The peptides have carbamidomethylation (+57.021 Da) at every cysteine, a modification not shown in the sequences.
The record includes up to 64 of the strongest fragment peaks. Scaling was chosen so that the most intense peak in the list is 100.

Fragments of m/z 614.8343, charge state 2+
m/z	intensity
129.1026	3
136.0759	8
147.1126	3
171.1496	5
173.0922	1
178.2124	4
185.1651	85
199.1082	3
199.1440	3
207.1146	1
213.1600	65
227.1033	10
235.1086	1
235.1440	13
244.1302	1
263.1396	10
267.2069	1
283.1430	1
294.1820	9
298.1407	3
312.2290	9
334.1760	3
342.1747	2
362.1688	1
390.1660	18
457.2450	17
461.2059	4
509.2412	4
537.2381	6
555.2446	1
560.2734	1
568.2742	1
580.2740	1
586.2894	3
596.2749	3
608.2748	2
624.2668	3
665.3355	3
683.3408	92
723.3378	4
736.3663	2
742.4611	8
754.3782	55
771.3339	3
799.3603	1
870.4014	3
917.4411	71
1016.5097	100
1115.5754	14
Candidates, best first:
#1 IVVYAPEYFK (prob. 99%)
Calculated mass: 1227.6540 Da | Backbone bonds with an ion: 9 of 9 | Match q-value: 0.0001
Peak assignments: 1016.5097 y8, 683.3408 y5, 185.1651 a2, 917.4411 y7, 213.1600 b2, 754.3782 y6, 390.1660 int(PEY), 457.2450 y3, 1115.5754 y9, 235.1440 int(VY-CO), 227.1033 int(PE), 263.1396 int(VY), 312.2290 b3, 294.1820 y2, 136.0759 imm Y, 537.2381 int(PEYF), 171.1496 int(VV-CO), 461.2059 int(YAPE), 129.1026 y1-H2O, 147.1126 y1, 334.1760 int(VYA), 298.1407 int(APE), 199.1082 int(PE-CO), 586.2894 y4, 199.1440 int(VV), 665.3355 y5-H2O, 736.3663 y6-H2O, 342.1747 y5^2, 235.1086 int(YA), 207.1146 int(YA-CO), 568.2742 y4-H2O

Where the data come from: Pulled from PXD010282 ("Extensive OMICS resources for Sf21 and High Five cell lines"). Organisms in this study: Spodoptera frugiperda and Trichoplusia ni. The sample: strain: High Five; material: cells; extract: tryptic peptides, high pH reversed-phase prefractionated; method: MaxQuant Andromeda peak list, HCD FTMS. Digestion protease: trypsin. Fragment m/z values are singly charged equivalents where a charge could be assigned, and as recorded otherwise.